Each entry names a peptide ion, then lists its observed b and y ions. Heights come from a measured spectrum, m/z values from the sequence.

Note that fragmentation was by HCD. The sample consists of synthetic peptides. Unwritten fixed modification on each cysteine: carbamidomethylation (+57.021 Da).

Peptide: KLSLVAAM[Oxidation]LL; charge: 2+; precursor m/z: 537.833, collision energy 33
132.102, 0.24 (y1)
242.186, 0.04 (b2)
245.186, 0.45 (y2)
306.708, 0.10 (b6^2)
329.218, 0.03 (b3)
342.226, 0.29 (b7^2)
392.221, 0.09 (y3)
415.744, 0.17 (b8^2)
442.302, 0.04 (b4)
463.258, 0.02 (y4)
534.296, 0.02 (y5)
541.371, 0.25 (b5)
612.408, 0.40 (b6)
683.445, 1.00 (b7)
830.480, 0.65 (b8)
943.565, 0.15 (b9)

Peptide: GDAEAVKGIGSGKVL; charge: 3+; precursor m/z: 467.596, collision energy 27
132.102, 0.08 (y1)
173.056, 0.42 (b2)
231.170, 0.16 (y2)
244.093, 0.28 (b3)
252.163, 0.07 (y5^2)
280.674, 0.04 (y6^2)
359.265, 0.03 (y3)
373.135, 0.07 (b4)
416.287, 0.12 (y4)
429.774, 0.32 (y9^2)
444.173, 0.05 (b5)
479.308, 0.26 (y10^2)
503.319, 0.07 (y5)
514.827, 1.00 (y11^2)
543.241, 0.05 (b6)
560.340, 0.40 (y6)
579.348, 0.51 (y12^2)
614.867, 0.44 (y13^2)
671.336, 0.02 (b7)
673.424, 0.03 (y7)
728.357, 0.12 (b8)
730.446, 0.20 (y8)
841.441, 0.02 (b9)
858.541, 0.09 (y9)
957.609, 0.01 (y10)

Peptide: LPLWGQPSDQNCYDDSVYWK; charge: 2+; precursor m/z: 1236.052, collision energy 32
147.113, 0.22 (y1)
211.144, 0.89 (b2)
324.228, 0.56 (b3)
333.192, 0.74 (y2)
496.255, 0.88 (y3)
510.307, 0.41 (b4)
567.329, 0.24 (b5)
682.356, 0.42 (y5)
695.388, 1.00 (b6)
797.383, 0.25 (y6)
879.472, 0.13 (b8)
888.862, 0.34 (y14^2)
912.410, 0.20 (y7)
994.499, 0.20 (b9)
1075.473, 0.23 (y8)
1236.601, 0.86 (b11)
1477.605, 0.17 (y11)
1776.717, 0.96 (y14)

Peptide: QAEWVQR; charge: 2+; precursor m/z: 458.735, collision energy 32
175.119, 0.41 (y1)
200.103, 0.09 (b2)
294.666, 0.04 (y4^2)
303.178, 0.68 (y2)
329.146, 0.06 (b3)
402.246, 1.00 (y3)
588.325, 0.90 (y4)
717.368, 0.82 (y5)
742.352, 0.01 (b6)
788.405, 0.24 (y6)

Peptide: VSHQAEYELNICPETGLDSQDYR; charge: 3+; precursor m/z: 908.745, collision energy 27
175.119, 0.03 (y1)
324.167, 0.02 (b3)
338.182, 0.24 (y2)
452.225, 0.04 (b4)
453.209, 0.04 (y3)
472.709, 0.06 (b8^2)
523.262, 0.06 (b5)
527.744, 0.02 (y9^2)
529.251, 0.10 (b9^2)
581.268, 0.03 (y4)
586.273, 0.39 (b10^2)
640.791, 0.57 (y11^2)
642.815, 0.26 (b11^2)
652.305, 0.13 (b6)
668.300, 0.17 (y5)
720.807, 0.35 (y12^2)
722.830, 0.05 (b12^2)
777.349, 0.02 (y13^2)
783.327, 0.16 (y6)
815.368, 0.12 (b7)
886.401, 0.01 (b15^2)
896.411, 0.07 (y7)
944.411, 0.27 (b8)
953.432, 0.28 (y8)
955.433, 0.02 (y16^2)
1054.480, 0.21 (y9)
1057.495, 0.19 (b9)
1072.484, 0.01 (b19^2)
1171.538, 0.35 (b10)
1183.523, 0.07 (y10)
1280.575, 1.00 (y11)
1284.622, 0.25 (b11)
1440.606, 0.23 (y12)
1444.653, 0.13 (b12)
1553.690, 0.02 (y13)

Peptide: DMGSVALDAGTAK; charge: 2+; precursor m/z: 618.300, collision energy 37
147.113, 0.13 (y1)
218.150, 0.22 (y2)
247.075, 0.83 (b2)
304.096, 0.41 (b3)
319.198, 0.19 (y3)
376.219, 0.36 (y4)
391.128, 0.14 (b4)
447.256, 0.72 (y5)
561.234, 0.01 (b6)
562.283, 0.47 (y6)
675.367, 0.45 (y7)
746.404, 1.00 (y8)
845.473, 0.32 (y9)
932.505, 0.12 (y10)
989.526, 0.39 (y11)